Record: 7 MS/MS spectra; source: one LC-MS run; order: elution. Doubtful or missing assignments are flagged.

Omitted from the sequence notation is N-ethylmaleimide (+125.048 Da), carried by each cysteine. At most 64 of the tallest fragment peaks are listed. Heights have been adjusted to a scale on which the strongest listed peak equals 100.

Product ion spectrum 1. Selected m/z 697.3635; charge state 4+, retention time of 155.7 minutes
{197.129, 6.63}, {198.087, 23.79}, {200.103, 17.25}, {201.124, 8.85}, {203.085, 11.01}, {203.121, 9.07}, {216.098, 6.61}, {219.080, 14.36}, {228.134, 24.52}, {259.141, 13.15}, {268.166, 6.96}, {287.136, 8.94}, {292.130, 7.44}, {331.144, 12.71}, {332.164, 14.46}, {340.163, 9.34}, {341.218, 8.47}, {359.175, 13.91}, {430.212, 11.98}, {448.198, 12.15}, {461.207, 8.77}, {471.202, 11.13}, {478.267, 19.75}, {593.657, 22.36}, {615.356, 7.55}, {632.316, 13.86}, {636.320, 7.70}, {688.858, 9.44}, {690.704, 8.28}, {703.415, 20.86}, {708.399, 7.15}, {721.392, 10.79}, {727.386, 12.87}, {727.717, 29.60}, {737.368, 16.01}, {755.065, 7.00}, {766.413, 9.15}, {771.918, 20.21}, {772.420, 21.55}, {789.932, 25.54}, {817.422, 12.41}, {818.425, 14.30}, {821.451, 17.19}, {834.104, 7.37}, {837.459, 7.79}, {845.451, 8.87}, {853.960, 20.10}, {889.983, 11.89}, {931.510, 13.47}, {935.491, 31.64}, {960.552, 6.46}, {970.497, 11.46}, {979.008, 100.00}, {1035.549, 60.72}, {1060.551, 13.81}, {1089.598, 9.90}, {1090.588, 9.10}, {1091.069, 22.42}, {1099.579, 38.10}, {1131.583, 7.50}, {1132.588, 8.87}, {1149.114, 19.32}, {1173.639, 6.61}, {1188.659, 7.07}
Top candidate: GTGAAMVQISYQYNLVEKEPKPSFK as its M+1 isotope [99%]
Molecular formula: C126H197N31O38S | Backbone bonds with an ion: 15 of 24 | Measured neutral mass: 2785.425 Da (M+1 peak)
Interpreted peaks: {"b3-H2O": 198.087, "int(GAA)": 200.103, "int(IS)": 201.124, "int(AM)": 203.085, "b3": 216.098, "int(VQ)": 228.134, "a4": 259.141, "b4": 287.136, "int(YQ)": 292.130, "int(GAAM)": 331.144, "b5-H2O": 340.163, "int(VQI)": 341.218, "int(MVQ)": 359.175, "int(AMVQ)": 430.212, "b6-H2O": 471.202, "y4": 478.267, "y17³⁺": 690.704, "y6": 703.415, "y12²⁺": 708.399, "y19³⁺": 766.413, "y13²⁺": 789.932, "y14-NH3²⁺": 845.451, "y14²⁺": 853.960, "y15²⁺": 935.491, "y8": 960.552, "y16-NH3²⁺": 970.497, "y16²⁺": 979.008, "y17²⁺": 1035.549, "y9": 1089.598, "y18-NH3²⁺": 1091.069, "y18²⁺": 1099.579, "y19²⁺": 1149.114, "y10": 1188.659}

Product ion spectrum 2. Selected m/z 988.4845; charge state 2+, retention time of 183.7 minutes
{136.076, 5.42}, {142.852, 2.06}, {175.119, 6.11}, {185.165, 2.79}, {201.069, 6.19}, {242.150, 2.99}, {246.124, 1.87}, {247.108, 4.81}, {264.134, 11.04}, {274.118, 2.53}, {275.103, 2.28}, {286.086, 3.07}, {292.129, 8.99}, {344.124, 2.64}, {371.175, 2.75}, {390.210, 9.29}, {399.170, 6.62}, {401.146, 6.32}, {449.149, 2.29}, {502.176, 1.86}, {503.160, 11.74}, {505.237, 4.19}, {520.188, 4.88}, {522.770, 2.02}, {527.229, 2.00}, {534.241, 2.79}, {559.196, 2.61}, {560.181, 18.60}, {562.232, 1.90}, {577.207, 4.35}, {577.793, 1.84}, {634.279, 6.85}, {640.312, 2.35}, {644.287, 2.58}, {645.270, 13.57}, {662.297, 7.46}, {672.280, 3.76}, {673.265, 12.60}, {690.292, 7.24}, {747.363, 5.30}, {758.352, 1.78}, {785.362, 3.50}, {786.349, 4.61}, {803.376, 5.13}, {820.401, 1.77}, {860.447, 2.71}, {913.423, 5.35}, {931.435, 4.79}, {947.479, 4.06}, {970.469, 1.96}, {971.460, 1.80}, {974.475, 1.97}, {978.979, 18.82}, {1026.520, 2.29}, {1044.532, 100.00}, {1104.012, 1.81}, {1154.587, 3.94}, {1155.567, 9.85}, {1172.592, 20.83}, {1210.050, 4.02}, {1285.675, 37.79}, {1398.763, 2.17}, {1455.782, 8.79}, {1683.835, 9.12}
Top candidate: QYCGILQPSLIEDTNR as its M+1 isotope [99%]
Molecular formula: C85H135N23O29S | Backbone bonds with an ion: 13 of 15 | Measured neutral mass: 1974.954 Da (M+1 peak)
Interpreted peaks: {"Y immonium": 136.076, "y1": 175.119, "int(LQ)": 242.150, "a2": 264.134, "b2-H2O": 274.118, "b2-NH3": 275.103, "int(CG)": 286.086, "b2": 292.129, "y3": 390.210, "int(CGI)": 399.170, "int(YCG)": 449.149, "b3-H2O": 502.176, "b3-NH3": 503.160, "y4": 505.237, "b3": 520.188, "y9²⁺": 522.770, "b4-H2O": 559.196, "b4-NH3": 560.181, "int(YCGI)": 562.232, "b4": 577.207, "y10-H2O²⁺": 577.793, "y5": 634.279, "a5": 662.297, "b5-H2O": 672.280, "b5-NH3": 673.265, "b5": 690.292, "y6": 747.363, "b6-H2O": 785.362, "b6-NH3": 786.349, "b6": 803.376, "y7": 860.447, "b7-H2O": 913.423, "b7": 931.435, "y8": 947.479, "precursor-H2O²⁺": 978.979, "y9-H2O": 1026.520, "y9": 1044.532, "y10-H2O": 1154.587, "y10-NH3": 1155.567, "y10": 1172.592, "y11": 1285.675, "y12": 1398.763, "y13": 1455.782, "y14": 1683.835}

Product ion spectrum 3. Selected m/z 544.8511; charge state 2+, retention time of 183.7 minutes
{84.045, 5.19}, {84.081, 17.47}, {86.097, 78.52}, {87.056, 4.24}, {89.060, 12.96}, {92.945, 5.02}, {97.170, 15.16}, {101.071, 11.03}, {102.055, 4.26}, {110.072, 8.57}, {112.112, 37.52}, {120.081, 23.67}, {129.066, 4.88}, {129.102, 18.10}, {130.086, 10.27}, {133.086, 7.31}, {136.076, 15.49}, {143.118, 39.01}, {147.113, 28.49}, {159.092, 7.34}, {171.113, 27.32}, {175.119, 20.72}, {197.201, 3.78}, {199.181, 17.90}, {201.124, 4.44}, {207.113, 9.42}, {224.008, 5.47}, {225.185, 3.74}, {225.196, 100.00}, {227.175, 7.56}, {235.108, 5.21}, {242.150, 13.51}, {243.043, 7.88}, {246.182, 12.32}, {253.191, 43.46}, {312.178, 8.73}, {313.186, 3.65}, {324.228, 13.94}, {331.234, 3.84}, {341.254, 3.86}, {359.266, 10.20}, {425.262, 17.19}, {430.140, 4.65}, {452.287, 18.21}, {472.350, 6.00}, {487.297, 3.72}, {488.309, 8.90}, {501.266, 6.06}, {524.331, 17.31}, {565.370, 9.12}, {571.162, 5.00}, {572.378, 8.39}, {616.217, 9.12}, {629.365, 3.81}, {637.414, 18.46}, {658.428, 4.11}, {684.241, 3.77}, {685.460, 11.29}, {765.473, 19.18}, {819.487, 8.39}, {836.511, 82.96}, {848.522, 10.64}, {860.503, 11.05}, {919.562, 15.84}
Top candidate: [Delta:H(2)C(2)]-LLAQLVLHR [60%]; alternatively none of these [40%]
Measured neutral mass: 1087.688 Da
Interpreted peaks: {"Q-NH3 immonium": 84.045, "L/I immonium": 86.097, "Q immonium": 101.071, "H immonium": 110.072, "a1": 112.112, "y1": 175.119, "a2": 225.196, "int(QL)": 242.150, "b2": 253.191, "y2": 312.178, "int(LAQ)": 313.186, "b3": 324.228, "y3": 425.262, "b4": 452.287, "y4": 524.331, "b5": 565.370, "y5": 637.414, "y6": 765.473, "y7-NH3": 819.487, "y7": 836.511}

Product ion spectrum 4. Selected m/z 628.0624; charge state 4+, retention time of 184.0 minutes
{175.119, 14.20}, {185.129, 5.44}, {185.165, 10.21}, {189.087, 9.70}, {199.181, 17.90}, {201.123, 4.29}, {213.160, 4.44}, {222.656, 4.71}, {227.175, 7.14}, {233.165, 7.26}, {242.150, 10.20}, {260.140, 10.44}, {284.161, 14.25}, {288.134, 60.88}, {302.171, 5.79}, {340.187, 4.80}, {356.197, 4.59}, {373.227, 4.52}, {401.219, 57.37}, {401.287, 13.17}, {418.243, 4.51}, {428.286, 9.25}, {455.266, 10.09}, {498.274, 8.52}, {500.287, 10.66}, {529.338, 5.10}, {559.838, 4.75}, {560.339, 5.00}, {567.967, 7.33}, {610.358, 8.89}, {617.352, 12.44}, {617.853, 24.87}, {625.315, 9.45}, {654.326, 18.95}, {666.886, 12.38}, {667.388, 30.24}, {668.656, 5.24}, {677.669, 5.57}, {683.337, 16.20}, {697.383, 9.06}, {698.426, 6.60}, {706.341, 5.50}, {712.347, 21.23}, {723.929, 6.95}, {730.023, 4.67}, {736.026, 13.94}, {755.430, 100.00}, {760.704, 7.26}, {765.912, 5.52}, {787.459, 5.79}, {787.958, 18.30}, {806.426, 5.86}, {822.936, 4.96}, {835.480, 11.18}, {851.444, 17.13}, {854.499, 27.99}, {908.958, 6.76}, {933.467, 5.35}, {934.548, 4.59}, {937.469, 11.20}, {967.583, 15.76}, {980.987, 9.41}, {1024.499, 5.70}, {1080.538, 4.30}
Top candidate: TSLASSSGDGGGHGLLDFAAFDRLR as its M+2 isotope [99%]
Molecular formula: C107H167N33O37 | Backbone bonds with an ion: 14 of 24 | Species: Drosophila melanogaster | Measured neutral mass: 2508.220 Da (M+2 peak)
Interpreted peaks: {"y1": 175.119, "b2": 189.087, "y3²⁺": 222.656, "b3-H2O": 284.161, "b3": 302.171, "y8²⁺": 498.274, "y16³⁺": 567.967, "y18³⁺": 625.315, "y19³⁺": 654.326, "y20³⁺": 683.337, "y12²⁺": 697.383, "y21³⁺": 712.347, "y22³⁺": 736.026, "y13²⁺": 765.912, "y15²⁺": 822.936, "y16²⁺": 851.444, "y17²⁺": 908.958, "y18²⁺": 937.469, "y19²⁺": 980.987, "y20²⁺": 1024.499}

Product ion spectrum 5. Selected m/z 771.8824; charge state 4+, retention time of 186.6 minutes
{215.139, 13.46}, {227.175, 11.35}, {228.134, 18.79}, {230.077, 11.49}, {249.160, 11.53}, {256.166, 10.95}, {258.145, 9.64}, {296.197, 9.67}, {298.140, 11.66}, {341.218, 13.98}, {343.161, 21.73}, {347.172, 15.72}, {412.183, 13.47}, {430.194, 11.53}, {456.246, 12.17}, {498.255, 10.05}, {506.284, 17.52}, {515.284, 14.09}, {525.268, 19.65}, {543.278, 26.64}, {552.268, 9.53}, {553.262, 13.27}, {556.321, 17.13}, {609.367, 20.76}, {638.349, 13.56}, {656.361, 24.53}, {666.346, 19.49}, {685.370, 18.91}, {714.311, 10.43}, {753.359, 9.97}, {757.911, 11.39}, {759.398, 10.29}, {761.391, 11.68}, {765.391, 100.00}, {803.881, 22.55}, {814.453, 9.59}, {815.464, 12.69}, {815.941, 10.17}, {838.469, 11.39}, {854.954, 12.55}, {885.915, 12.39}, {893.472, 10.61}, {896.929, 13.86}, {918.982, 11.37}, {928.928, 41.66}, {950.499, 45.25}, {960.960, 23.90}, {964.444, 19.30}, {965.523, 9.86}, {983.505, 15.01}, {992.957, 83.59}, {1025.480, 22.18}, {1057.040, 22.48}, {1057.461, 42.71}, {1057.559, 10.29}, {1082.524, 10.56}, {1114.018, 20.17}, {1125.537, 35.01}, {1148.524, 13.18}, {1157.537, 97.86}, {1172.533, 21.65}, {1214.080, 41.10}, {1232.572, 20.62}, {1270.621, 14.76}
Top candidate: LSDGGLLISLEGASYTTYM[Oxidation]KEEVDRYR as its M+2 isotope [90%]
Molecular formula: C134H212N34O47S | Backbone bonds with an ion: 10 of 26 | Species: Drosophila melanogaster | Measured neutral mass: 3083.500 Da (M+2 peak)
Interpreted peaks: {"int(LL)": 227.175, "int(GGL)": 228.134, "int(DGG)": 230.077, "int(KE)": 258.145, "b3-H2O": 298.140, "int(GGLL)": 341.218, "int(DGGL)": 343.161, "b5-H2O": 412.183, "b5": 430.194, "a6": 515.284, "b6-H2O": 525.268, "b6": 543.278, "b7-H2O": 638.349, "b7": 656.361, "y11²⁺": 753.359, "y12²⁺": 803.881, "b9-H2O": 838.469, "y14-CH4SO²⁺": 896.929, "y14²⁺": 928.928, "y16-CH4SO²⁺": 960.960, "y15²⁺": 964.444, "y16²⁺": 992.957, "y18²⁺": 1114.018, "y19-CH4SO²⁺": 1125.537, "y19-H2O²⁺": 1148.524, "y19²⁺": 1157.537, "y20²⁺": 1214.080, "y21²⁺": 1270.621}

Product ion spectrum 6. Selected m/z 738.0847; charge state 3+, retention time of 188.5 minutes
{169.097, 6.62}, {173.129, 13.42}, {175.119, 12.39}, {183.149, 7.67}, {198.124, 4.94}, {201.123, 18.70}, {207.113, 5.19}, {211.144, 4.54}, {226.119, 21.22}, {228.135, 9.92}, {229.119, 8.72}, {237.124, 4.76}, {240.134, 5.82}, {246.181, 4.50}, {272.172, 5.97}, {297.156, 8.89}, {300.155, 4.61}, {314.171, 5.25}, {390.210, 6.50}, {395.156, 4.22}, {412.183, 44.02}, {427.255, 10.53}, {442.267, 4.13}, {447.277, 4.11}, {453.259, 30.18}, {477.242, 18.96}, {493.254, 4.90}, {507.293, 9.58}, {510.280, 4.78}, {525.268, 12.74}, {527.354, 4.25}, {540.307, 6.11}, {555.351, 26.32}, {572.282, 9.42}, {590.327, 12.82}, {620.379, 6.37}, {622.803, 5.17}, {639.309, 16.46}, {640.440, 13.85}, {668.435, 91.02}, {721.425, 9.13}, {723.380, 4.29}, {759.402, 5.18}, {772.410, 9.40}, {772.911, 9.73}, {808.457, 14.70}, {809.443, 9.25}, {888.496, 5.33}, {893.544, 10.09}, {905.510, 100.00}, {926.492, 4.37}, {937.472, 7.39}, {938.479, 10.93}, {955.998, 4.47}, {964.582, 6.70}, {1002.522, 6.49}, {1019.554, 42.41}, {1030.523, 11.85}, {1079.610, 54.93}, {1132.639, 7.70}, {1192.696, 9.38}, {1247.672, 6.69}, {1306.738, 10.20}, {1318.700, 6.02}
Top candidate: KLAEIIPQADINPSTLNFVK as its M+1 isotope [99%]
Molecular formula: C101H167N25O30 | Backbone bonds with an ion: 13 of 19 | Species: Drosophila melanogaster | Measured neutral mass: 2211.232 Da (M+1 peak)
Interpreted peaks: {"int(IP-CO)": 183.149, "int(PQ-CO)": 198.124, "int(DI-CO)": 201.123, "int(IP)": 211.144, "int(PQ)": 226.119, "int(IN)": 228.135, "int(DI)": 229.119, "y2": 246.181, "int(PQA)": 297.156, "int(ADI)": 300.155, "int(LAE)": 314.171, "int(PQAD)": 412.183, "int(LAEI)": 427.255, "b4": 442.267, "b8²⁺": 447.277, "y8²⁺": 453.259, "y4": 507.293, "y9²⁺": 510.280, "int(PQADI)": 525.268, "a5": 527.354, "b10²⁺": 540.307, "b5": 555.351, "y5": 620.379, "int(PQADIN)": 639.309, "a6": 640.440, "b6": 668.435, "y6": 721.425, "y14²⁺": 772.410, "y14²⁺ isotope": 772.911, "y7": 808.457, "b8": 893.544, "y8": 905.510, "b9": 964.582, "y9-NH3": 1002.522, "y9": 1019.554, "b10": 1079.610, "y10": 1132.639, "b11": 1192.696, "y11": 1247.672, "b12": 1306.738, "y12": 1318.700}

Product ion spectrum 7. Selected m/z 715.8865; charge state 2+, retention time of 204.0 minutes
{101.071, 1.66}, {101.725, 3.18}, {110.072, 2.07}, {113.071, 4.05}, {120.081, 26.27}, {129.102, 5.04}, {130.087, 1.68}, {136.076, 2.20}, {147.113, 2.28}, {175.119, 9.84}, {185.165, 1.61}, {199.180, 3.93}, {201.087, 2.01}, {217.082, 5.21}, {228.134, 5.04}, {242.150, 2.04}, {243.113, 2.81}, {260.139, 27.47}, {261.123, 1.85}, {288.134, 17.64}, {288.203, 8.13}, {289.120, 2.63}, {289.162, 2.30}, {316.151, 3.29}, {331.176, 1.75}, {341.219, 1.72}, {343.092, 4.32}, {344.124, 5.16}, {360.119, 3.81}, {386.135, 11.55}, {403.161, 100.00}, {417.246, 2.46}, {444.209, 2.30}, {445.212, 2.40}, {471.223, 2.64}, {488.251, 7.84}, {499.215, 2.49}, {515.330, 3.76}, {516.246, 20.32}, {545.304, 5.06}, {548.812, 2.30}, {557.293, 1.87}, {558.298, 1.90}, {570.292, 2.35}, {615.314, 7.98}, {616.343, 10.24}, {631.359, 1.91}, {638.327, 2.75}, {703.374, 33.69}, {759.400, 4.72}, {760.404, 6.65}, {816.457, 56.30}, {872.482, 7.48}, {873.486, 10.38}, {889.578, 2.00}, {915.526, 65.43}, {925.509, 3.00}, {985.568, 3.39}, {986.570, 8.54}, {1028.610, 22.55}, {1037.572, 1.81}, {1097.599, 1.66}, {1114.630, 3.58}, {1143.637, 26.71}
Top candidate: [Delta:H(2)C(2)]-NFDIVLSAQEIR [85%]; alternatively none of these [15%]
Backbone bonds with an ion: 10 of 11 | Species: Drosophila melanogaster | Measured neutral mass: 1429.758 Da
Interpreted peaks: {"Q immonium": 101.071, "a1": 113.071, "F immonium": 120.081, "y1": 175.119, "a2": 260.139, "b2": 288.134, "y2": 288.203, "b3-NH3": 386.135, "b3": 403.161, "y3": 417.246, "a4": 488.251, "b4-NH3": 499.215, "b4": 516.246, "y4": 545.304, "b5": 615.314, "y5": 616.343, "y6": 703.374, "y7": 816.457, "y8": 915.526, "y9": 1028.610, "y10": 1143.637}

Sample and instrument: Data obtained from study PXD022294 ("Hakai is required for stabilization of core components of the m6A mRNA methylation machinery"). Species sampled: Drosophila melanogaster. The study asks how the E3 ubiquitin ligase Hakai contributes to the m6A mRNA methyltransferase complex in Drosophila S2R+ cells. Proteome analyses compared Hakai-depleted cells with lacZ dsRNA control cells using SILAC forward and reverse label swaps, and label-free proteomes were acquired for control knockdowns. Sample details: strain: S2R+; material: cells; genotype: control knockdown (lacZ dsRNA). Digestion of the proteins employed trypsin. Tandem mass spectra were obtained on Q Exactive Plus by means of HCD fragmentation.